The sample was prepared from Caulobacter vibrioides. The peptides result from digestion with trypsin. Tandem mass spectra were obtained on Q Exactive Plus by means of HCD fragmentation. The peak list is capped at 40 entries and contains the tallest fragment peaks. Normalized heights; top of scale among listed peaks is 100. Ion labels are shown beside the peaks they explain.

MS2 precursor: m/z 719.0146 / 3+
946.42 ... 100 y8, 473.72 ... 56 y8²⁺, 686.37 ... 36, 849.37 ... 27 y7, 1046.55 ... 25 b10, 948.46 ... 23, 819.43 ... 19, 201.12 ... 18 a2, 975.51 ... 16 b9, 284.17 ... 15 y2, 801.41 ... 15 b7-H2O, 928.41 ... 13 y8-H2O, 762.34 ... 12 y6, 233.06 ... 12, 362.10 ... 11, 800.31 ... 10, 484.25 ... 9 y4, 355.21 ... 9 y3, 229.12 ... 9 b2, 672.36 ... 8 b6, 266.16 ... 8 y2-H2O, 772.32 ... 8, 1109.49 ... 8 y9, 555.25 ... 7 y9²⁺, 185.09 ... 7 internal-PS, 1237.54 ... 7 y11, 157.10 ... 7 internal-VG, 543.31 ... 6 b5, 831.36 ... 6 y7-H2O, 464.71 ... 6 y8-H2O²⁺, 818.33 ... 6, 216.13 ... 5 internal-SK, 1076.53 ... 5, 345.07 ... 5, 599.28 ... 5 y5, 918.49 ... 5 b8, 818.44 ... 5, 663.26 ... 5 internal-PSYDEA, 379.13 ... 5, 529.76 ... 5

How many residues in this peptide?
Residues: 19.

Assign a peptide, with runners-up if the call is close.
DLSKVEFVGAYPSYDEAHK
Conf.: very high